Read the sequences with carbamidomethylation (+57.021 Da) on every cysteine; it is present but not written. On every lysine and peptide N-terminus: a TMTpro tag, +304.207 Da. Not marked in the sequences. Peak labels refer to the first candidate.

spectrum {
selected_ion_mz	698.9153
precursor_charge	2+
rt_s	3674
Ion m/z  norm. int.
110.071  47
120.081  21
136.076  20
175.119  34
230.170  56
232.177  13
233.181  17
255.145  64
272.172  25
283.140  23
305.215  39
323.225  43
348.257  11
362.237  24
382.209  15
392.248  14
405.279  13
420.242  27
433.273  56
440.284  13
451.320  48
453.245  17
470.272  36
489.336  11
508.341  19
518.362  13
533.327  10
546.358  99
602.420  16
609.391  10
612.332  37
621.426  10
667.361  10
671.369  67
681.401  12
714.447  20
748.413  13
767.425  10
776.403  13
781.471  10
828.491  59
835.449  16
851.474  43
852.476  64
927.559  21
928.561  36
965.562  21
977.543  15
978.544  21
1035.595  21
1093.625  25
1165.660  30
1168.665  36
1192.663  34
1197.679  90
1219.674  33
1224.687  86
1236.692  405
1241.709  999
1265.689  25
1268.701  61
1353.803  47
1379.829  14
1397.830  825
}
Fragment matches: y1 = 175.119 | y2 = 272.172 | y4 = 470.272 | y8 = 851.474 | y10 = 1035.595 | b1 = 362.237 | b2 = 433.273 | b3 = 546.358 | b5 = 714.447 | b6 = 828.491 | b7 = 927.559 | y2-NH3 = 255.145 | y4-NH3 = 453.245 | a2 = 405.279 | a3 = 518.362 | intact tag = 305.215
Interpretation: GALPANVPTPR
How sure: probable
Also possible: none found
Molecular formula: C56[13C]7H106N16[15N]2O17
Monoisotopic mass: 1395.8159 Da
Error: +0.1 ppm
Bond coverage: 8 of 10
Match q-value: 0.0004
Precursor neutral mass: 1395.816 Da
Order taken from the database: P4-A5, P8-T9

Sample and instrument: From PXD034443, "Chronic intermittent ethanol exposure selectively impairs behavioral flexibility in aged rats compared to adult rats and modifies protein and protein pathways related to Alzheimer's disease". The sample under study is from Rattus norvegicus. Hippocampus homogenized in 8 M urea/HEPES by sonication, reduced with TCEP, alkylated with iodoacetamide, trypsin digested; TMTpro labelled, fractionated, phosphopeptides enriched for phospho runs; analysed on Q Exactive HF. Experimental condition: material: hippocampus; time: young adult (8 weeks old at start); tmt mix: ethanol gavage and water gavage rats; fraction: 4. Proteins were digested with trypsin. MS instrument: Q Exactive HF.